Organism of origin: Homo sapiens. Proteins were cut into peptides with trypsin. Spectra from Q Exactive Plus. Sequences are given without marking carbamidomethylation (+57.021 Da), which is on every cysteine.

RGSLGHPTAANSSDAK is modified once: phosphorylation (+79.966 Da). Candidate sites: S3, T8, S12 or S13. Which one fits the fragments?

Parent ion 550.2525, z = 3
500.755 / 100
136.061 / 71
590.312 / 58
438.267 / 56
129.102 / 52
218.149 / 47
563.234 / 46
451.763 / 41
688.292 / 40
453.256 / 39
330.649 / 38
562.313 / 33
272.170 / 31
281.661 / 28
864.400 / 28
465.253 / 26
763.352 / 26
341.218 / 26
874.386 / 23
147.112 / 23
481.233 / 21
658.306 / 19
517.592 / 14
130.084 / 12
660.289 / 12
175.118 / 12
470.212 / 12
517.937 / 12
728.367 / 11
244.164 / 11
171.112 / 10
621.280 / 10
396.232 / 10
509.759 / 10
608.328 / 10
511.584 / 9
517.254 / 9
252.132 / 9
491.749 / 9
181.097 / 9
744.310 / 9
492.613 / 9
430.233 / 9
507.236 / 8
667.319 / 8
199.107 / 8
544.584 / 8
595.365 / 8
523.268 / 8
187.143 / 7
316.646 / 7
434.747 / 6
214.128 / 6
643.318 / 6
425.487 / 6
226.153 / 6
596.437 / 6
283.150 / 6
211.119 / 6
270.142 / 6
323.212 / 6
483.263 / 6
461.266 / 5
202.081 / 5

y10 2+ at 481.233, b6 at 688.292 and y9 at 864.400 can be matched with the modification on S3, but not with it on T8. Agreement with b6 at 688.292, y8 at 763.352 and y9 at 864.400 is found for S3 but not for S12. Evidence: b6 at 688.292, y8 at 763.352 and y9 at 864.400. Fits S3. Does not fit S13. The residue carrying it is S3: RGS[+79.9663]LGHPTAANSSDAK.

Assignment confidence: confident, 99%
Ion assignments: 590.312 b6-H3PO4, 129.102 y1-H2O, 218.149 y2, 563.234 b11-NH3 2+, 688.292 b6, 453.256 b5-H3PO4, 864.400 y9, 763.352 y8, 147.112 y1, 481.233 y10 2+, 517.592 precursor-H3PO4 3+, 130.084 y1-NH3, 470.212 b9-H2O 2+, 621.280 y6, 396.232 b4-H3PO4, 252.132 int. PTA-H2O, 430.233 b9-H3PO4 2+, 507.236 y5, 667.319 b14-H3PO4 2+, 214.128 b2, 283.150 b3-H3PO4, 270.142 int. PTA